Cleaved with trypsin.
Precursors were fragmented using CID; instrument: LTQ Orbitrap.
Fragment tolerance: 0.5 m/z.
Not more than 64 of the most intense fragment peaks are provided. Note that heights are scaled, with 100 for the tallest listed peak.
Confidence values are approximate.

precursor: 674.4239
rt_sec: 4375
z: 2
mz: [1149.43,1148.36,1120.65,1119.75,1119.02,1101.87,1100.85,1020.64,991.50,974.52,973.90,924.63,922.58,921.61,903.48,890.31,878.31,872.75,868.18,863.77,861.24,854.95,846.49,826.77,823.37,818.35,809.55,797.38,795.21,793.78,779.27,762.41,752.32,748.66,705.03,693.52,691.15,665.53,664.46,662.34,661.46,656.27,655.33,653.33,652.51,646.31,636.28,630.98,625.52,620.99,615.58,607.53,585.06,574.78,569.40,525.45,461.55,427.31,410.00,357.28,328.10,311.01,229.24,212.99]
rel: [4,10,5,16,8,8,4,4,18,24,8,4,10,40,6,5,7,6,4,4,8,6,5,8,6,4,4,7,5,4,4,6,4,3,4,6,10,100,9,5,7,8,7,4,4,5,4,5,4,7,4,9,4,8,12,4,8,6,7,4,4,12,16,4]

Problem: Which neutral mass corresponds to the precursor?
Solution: 1346.833 Da, i.e. (m/z − 1.00728) × 2.

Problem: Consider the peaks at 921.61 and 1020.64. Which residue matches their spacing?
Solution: The interval measures 99.03 and matches valine (V), residue mass 99.07.

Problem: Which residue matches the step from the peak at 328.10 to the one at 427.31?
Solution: The match is valine (V): gap 99.21, residue mass 99.07.

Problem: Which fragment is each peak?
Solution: [(229.24, "y2 +PL"), (357.28, "y3 +K"), (569.40, "y5 +VI"), (921.61, "y9"), (1020.64, "y10 +V"), (328.10, "b3 +QAQ"), (427.31, "b4 +V"), (991.50, "b10"), (1119.75, "b11 +K"), (311.01, "b3-NH3"), (762.41, "b8-NH3"), (974.52, "b10-NH3"), (1101.87, "b11-H2O"), (665.53, "p-H2O 2+"), (922.58, "y9 M+1"), (1120.65, "b11 M+1")]

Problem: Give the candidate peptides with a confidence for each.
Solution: QAQVPLAAVIKPL - 0.99

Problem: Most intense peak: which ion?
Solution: The signal at m/z 665.53 is annotated p-H2O 2+: the whole peptide after loss of water.

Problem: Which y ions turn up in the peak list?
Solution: y2, y3, y5, y9 and y10.

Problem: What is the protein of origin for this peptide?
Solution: Protein transport protein Sec24C (SEC24C, P53992), residues 390 to 402.